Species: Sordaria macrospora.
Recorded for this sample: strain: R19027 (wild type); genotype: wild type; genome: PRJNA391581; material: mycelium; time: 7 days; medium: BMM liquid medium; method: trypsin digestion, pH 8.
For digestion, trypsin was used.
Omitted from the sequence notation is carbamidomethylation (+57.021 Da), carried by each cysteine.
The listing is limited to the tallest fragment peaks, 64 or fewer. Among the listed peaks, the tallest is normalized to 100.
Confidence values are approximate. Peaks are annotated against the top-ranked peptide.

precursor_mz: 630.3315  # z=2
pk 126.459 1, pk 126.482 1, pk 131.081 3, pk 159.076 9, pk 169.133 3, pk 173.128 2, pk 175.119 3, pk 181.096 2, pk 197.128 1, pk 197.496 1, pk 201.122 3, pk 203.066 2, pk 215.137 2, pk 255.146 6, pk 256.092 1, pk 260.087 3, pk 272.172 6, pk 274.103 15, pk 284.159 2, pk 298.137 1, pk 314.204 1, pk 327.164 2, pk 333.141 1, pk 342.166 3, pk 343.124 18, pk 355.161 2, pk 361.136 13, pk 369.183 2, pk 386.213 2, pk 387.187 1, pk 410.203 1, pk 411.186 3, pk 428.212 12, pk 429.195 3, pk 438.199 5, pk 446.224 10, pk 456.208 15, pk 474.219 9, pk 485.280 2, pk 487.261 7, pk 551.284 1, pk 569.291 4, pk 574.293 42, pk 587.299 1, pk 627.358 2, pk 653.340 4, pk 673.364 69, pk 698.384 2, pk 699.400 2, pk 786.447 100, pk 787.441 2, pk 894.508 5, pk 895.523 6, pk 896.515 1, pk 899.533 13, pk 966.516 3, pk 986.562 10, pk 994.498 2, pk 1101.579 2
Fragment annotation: y1 175.119; y2 272.172; y3 386.213; y4 487.261; y5 574.293; y6 673.364; y7 786.447; y8 899.533; y9 986.562; y10 1101.579; b2 159.076; b3 274.103; b4 361.136; b5 474.219; b6 587.299; y2-NH3 255.146; y3-NH3 369.183; b3-H2O 256.092; b4-H2O 343.124; b5-H2O 456.208; b6-H2O 569.291; a2 131.081; a4 333.141; a5 446.224; SI-CO internal 173.128; SI internal 201.122; DS internal 203.066; GDS internal 260.087
Best candidate: TGDSIIVSTNPR
Probability correct: 99%
Competing matches: nothing close
Formula: C52H90N16O20; Calculated mass: 1258.6517 Da; Precursor error: -2.6 ppm; Bonds covered: 10 of 11; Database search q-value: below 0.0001; Protein: Bulb-type lectin domain-containing protein (SMACR_02332, A0A8S8ZYW3); Protein's organism: Sordaria macrospora; Precursor neutral mass: 1258.648 Da